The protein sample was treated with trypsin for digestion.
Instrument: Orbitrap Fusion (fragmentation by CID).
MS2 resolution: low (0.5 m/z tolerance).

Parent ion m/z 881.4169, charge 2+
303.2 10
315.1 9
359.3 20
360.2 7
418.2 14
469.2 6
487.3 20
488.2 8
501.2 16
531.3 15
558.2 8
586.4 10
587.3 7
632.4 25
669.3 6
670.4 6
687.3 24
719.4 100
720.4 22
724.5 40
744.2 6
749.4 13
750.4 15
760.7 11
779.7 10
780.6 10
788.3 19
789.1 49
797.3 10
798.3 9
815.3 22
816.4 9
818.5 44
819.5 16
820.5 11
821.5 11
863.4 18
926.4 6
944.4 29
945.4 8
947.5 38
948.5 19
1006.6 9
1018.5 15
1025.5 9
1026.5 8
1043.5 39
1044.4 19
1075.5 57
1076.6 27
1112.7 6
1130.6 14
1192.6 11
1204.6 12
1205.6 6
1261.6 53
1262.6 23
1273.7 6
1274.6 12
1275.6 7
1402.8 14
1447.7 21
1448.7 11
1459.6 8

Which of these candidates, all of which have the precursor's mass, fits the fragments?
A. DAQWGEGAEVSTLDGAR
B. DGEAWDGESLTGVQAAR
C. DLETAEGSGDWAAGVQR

A fits best. Matching b and y ions: 24 for A, 2 for B and 2 for C.

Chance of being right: 99%
Ion assignments:
* 303.2 = y3
* 315.1 = b3
* 418.2 = y4
* 501.2 = b4
* 531.3 = y5
* 558.2 = b5
* 632.4 = y6
* 669.3 = b6-H2O
* 670.4 = b6-NH3
* 687.3 = b6
* 719.4 = y7
* 720.4 = y7 iso1
* 724.5 = y14^2
* 744.2 = b7
* 788.3 = y15^2
* 797.3 = b8-H2O
* 815.3 = b8
* 816.4 = b8 iso1
* 818.5 = y8
* 819.5 = y8 iso1
* 926.4 = b9-H2O
* 944.4 = b9
* 945.4 = b9 iso1
* 947.5 = y9
* 948.5 = y9 iso1
* 1018.5 = y10
* 1025.5 = b10-H2O
* 1043.5 = b10
* 1044.4 = b10 iso1
* 1075.5 = y11
* 1076.6 = y11 iso1
* 1130.6 = b11
* 1204.6 = y12
* 1205.6 = y12 iso1
* 1261.6 = y13
* 1262.6 = y13 iso1
* 1447.7 = y14
* 1448.7 = y14 iso1
* 1459.6 = b14